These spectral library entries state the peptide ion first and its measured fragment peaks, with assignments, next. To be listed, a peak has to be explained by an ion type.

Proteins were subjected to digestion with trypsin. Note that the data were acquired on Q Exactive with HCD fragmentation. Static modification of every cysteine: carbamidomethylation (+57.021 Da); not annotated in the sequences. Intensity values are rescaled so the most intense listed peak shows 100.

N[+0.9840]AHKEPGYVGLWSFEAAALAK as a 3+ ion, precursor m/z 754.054
picco 159.091: 100.00 <imm W>;
picco 171.113: 10.96 <internal-GL>;
picco 201.123: 9.17 <y2-NH3>;
picco 207.112: 16.72 <internal-SF-CO>;
picco 209.103: 9.64 <internal-AH>;
picco 218.149: 25.10 <y2>;
picco 235.107: 13.18 <internal-SF>;
picco 258.144: 10.40 <internal-KE>;
picco 274.118: 9.38 <internal-WS>;
picco 277.118: 9.69 <internal-FE>;
picco 318.144: 16.17 <internal-PGY>;
picco 324.129: 22.62 <b3>;
picco 331.233: 21.61 <y3>;
picco 402.270: 26.66 <y4>;
picco 449.706: 20.56 <b8++>;
picco 452.224: 13.98 <b4>;
picco 473.308: 23.13 <y5>;
picco 499.241: 9.46 <b9++>;
picco 518.744: 9.25 <b10-H2O++>;
picco 527.750: 22.61 <b10++>;
picco 528.251: 22.85 <b10++ isotope>;
picco 544.345: 35.13 <y6>;
picco 563.255: 10.03 <b5-H2O>;
picco 581.267: 32.37 <b5>;
picco 584.293: 16.19 <b11++>;
picco 673.386: 34.94 <y7>;
picco 820.455: 46.61 <y8>;
picco 898.403: 17.49 <b8>;
picco 907.486: 87.06 <y9>;
picco 997.475: 10.48 <b9>;
picco 1054.493: 17.81 <b10>;
picco 1093.566: 49.24 <y10>;
picco 1167.577: 28.71 <b11>;
picco 1263.672: 20.31 <y12>
Conf.: 0.95